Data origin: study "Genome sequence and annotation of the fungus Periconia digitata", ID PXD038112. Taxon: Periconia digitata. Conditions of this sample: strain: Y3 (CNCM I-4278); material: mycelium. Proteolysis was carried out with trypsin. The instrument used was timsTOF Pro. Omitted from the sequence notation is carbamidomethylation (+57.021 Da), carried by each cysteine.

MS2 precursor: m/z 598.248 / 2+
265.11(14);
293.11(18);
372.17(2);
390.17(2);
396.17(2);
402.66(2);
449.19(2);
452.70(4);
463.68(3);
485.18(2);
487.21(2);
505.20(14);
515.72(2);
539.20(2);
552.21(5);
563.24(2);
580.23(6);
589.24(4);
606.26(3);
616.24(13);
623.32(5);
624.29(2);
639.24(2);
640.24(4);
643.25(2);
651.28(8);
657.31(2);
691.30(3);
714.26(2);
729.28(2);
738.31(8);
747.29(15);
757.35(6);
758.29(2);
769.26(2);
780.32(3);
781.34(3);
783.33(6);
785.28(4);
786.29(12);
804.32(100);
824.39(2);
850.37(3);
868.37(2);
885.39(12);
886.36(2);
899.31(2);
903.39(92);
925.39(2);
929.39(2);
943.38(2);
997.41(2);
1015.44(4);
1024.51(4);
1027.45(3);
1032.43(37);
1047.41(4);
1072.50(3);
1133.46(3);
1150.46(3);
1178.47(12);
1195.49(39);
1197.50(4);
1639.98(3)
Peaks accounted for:
mz,ion
390.17,y3
505.20,y4
747.29,y6
804.32,y7
402.66,y7(2+)
903.39,y8
1032.43,y9
293.11,b2
449.19,b4
563.24,b5
691.30,b6
943.38,b8
515.72,b9(2+)
372.17,y3-H2O
616.24,y5-NH3
729.28,y6-H2O
885.39,y8-H2O
886.36,y8-NH3
925.39,b8-H2O
463.68,b8-NH3(2+)
265.11,a2
589.24,prec-H2O(2+)
1195.49,prec
Call: YEVGNQDHSF (confidence 0.99)
Modified residues: none
Chemical formula: C52H70N14O19
Share of listed intensity explained: 72%
Bonds covered: 9 of 9
Protein match: UDP-galactopyranose mutase (PDIGIT_LOCUS7641, A0A9W4XN45)
Position in protein: 477-486
Organism: Periconia digitata
Measured neutral mass: 1194.481 Da
Cleavage: one end was not made by the enzyme
Order taken from the database: none